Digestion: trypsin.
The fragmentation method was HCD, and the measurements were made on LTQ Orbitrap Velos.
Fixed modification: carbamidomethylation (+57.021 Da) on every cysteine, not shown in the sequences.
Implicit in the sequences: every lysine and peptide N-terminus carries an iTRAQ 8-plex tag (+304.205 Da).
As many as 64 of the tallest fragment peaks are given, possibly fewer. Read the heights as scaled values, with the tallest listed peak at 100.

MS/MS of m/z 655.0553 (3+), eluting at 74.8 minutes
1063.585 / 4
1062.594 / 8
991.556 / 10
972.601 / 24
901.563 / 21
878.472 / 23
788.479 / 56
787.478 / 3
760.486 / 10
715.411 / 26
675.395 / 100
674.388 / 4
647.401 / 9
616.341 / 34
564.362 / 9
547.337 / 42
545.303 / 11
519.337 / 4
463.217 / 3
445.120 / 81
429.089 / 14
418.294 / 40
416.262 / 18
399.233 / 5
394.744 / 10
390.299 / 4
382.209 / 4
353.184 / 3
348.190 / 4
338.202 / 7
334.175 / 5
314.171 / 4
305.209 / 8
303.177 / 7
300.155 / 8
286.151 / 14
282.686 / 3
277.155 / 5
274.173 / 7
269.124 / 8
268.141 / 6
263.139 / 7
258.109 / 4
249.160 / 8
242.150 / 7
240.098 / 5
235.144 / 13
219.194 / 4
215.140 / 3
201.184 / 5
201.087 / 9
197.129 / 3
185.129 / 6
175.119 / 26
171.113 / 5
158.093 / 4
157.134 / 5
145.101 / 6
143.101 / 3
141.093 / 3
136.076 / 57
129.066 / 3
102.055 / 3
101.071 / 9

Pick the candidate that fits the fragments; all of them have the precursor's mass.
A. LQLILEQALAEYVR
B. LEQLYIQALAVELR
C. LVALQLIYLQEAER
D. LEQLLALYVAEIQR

D fits best.

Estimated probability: 99%
Explained peaks:
101.071 imm. Q
102.055 imm. E
136.076 imm. Y
157.134 internal LA-CO
158.093 y(1)-NH3
171.113 internal VA
175.119 y(1)
185.129 internal LA
201.087 internal AE
235.144 internal YV-CO
240.098 internal EQ-H2O
242.150 internal QL
249.160 internal LY-CO
258.109 internal EQ
263.139 internal YV
277.155 internal LY
286.151 y(2)-NH3
300.155 internal VAE
303.177 y(2)
305.209 cleaved tag
314.171 internal AEI
334.175 internal YVA
348.190 internal ALY
390.299 a(1)
399.233 y(3)-NH3
416.262 y(3)
418.294 b(1)
463.217 internal YVAE
519.337 a(2)
545.303 y(4)
547.337 b(2)
616.341 y(5)
647.401 a(3)
675.395 b(3)
715.411 y(6)
760.486 a(4)
788.479 b(4)
878.472 y(7)
901.563 b(5)
972.601 b(6)
991.556 y(8)
1062.594 y(9)
1063.585 y(9) M+1